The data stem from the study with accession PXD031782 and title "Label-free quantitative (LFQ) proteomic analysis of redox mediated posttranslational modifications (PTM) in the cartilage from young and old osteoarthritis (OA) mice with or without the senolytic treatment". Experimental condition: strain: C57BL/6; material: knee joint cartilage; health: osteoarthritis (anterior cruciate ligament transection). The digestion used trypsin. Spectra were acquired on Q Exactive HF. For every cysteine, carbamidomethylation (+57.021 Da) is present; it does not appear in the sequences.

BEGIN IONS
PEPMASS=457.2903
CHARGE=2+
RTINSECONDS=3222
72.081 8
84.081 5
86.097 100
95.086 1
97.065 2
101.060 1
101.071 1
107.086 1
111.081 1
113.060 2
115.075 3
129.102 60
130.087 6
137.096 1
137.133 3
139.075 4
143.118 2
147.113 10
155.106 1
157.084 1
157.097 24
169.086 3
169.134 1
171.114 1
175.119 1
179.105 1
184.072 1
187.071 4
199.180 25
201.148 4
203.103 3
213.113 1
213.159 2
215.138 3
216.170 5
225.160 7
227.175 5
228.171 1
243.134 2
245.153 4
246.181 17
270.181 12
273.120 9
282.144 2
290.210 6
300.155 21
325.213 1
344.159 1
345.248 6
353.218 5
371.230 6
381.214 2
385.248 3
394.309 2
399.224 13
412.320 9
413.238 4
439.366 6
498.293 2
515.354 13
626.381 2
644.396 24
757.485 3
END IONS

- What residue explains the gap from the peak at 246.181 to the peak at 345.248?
  Observed difference: 99.067. Matching residue: valine (V). Residue mass: 99.068.

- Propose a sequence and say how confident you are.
  [Carbamyl]-LIEGLVVK
Chance of being right: 90%

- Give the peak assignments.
  147.113 [y1] | 246.181 [y2] | 345.248 [y3] | 515.354 [y5] | 644.396 [y6] | 757.485 [y7] | 157.097 [b1] | 270.181 [b2] | 399.224 [b3] | 130.087 [y1-17] | 228.171 [y2-18] | 626.381 [y6-18] | 381.214 [b3-18] | 129.102 [a1] | 371.230 [a3] | 143.118 [GL-28 internal] | 171.114 [GL internal] | 187.071 [EG internal] | 213.159 [LV internal] | 215.138 [IE-28 internal] | 243.134 [IE internal] | 282.144 [IEG-18 internal] | 300.155 [IEG internal] | 413.238 [IEGL internal] | 72.081 [imm V] | 84.081 [imm K-17] | 86.097 [imm L/I]

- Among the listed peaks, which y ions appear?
  y1, y2, y3, y5, y6 and y7.